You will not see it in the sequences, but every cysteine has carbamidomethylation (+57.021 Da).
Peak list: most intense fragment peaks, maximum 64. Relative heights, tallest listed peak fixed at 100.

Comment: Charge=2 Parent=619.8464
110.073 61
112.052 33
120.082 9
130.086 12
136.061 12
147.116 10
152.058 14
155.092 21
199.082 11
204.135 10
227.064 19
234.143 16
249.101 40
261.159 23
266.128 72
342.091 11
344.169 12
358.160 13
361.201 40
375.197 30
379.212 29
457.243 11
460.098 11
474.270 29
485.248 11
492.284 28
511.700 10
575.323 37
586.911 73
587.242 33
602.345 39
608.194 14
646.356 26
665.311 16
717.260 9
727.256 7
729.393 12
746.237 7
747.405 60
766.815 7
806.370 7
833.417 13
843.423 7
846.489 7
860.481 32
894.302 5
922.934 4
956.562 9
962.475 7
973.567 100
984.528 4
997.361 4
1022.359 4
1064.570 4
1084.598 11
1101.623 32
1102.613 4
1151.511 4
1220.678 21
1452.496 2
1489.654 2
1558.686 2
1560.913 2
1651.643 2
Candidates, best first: {"HQLITATVNGGK": "99%"}
Modifications: none; Bond coverage: 11 of 11; Observed mass: 1237.678 Da; Order not fixed by the main ion series: none
Annotation:
110.07  immonium H
130.09  y1-NH3
147.12  y1
204.14  y2
249.10  b2-NH3
261.16  y3
266.13  b2
361.20  b3-H2O
375.20  y4
379.21  b3
457.24  y5-NH3
474.27  y5
492.28  b4
575.32  y6
646.36  y7
729.39  y8-H2O
747.41  y8
846.49  b8-H2O
860.48  y9
956.56  y10-NH3
973.57  y10
1084.60  y11-NH3
1101.62  y11

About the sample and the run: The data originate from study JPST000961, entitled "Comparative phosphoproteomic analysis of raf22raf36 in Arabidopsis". Sampled organism(s): Arabidopsis thaliana. The study examines how the Raf-like kinases Raf36 and Raf22, which act downstream of SnRK2 kinases, shape abscisic acid (ABA) signalling in Arabidopsis. Phosphoproteomes of wild-type and raf22raf36-1 double mutant plants were compared to find proteins phosphorylated downstream of these kinases. The protease here was trypsin. Measured on TripleTOF 5600.